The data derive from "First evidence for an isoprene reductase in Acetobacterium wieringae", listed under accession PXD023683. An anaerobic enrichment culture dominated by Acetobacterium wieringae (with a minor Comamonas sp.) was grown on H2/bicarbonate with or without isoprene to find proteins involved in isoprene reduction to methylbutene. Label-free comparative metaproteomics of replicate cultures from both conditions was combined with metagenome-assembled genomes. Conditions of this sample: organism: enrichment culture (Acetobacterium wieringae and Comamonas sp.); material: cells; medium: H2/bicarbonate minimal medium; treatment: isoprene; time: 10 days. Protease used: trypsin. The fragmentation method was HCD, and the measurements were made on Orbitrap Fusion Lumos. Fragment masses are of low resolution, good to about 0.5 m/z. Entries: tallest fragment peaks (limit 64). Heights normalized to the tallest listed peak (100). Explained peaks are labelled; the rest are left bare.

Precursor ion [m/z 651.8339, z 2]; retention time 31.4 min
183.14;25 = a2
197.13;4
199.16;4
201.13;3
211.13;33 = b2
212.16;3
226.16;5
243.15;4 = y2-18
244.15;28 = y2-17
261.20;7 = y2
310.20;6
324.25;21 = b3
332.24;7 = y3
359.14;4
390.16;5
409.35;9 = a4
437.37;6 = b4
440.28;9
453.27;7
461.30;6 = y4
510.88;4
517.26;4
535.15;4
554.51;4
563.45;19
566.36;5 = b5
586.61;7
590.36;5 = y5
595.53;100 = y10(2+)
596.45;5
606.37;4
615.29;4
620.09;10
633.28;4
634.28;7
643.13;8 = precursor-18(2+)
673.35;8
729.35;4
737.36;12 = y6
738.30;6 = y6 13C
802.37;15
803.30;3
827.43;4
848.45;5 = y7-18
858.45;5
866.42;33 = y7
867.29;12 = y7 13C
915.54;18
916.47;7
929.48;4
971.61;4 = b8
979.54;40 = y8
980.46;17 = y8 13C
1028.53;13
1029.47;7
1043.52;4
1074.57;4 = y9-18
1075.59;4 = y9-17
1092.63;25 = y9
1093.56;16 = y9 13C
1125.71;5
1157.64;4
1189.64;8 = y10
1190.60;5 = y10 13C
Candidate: LPLIEM(+15.99)EEANK (prob. 0.99)
Modified residues: oxidation on M6; Molecular formula: C56H95N13O20S; Calculated monoisotopic mass: 1301.6537 Da; Mass error: -0.4 ppm; Intensity explained: 66%; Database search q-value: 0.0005